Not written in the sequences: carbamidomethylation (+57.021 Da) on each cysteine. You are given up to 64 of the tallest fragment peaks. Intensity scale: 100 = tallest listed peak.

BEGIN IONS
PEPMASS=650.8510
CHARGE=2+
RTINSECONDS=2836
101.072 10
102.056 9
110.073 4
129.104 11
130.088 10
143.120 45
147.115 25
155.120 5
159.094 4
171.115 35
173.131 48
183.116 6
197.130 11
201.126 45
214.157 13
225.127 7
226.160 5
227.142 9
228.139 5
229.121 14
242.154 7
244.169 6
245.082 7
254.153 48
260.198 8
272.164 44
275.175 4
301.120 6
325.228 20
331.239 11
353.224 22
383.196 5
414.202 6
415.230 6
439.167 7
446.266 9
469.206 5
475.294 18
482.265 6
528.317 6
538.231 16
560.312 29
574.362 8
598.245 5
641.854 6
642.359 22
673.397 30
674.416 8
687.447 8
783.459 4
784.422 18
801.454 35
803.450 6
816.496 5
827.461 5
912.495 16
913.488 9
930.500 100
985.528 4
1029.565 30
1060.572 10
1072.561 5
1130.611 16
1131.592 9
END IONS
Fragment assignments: [(147.115, "y1 +K"), (244.169, "y2 +P"), (415.230, "y4 +GN"), (528.317, "y5 +L"), (827.461, "y8 +DAI"), (985.528, "y10 +SA"), (1072.561, "y11 +S"), (229.121, "b2 +DL"), (129.104, "y1-H2O"), (130.088, "y1-NH3"), (227.142, "y2-NH3"), (201.126, "a2")]
Interpretation: DLSSADAILGNPK
Probability: 85%
Monoisotopic mass: 1299.6670 Da; Protein's organism: Bos taurus; Precursor neutral mass: 1299.687 Da; Termini: one end was not made by the enzyme

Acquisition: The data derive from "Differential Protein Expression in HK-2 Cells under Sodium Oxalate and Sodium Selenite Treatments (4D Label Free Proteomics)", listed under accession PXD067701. The biological source of the sample is Homo sapiens. Experimental condition: strain: HK-2; material: cells; treatment: sodium oxalate. Peptides were produced with trypsin as the protease. Peptides were fragmented with HCD and the spectra were recorded on Q Exactive.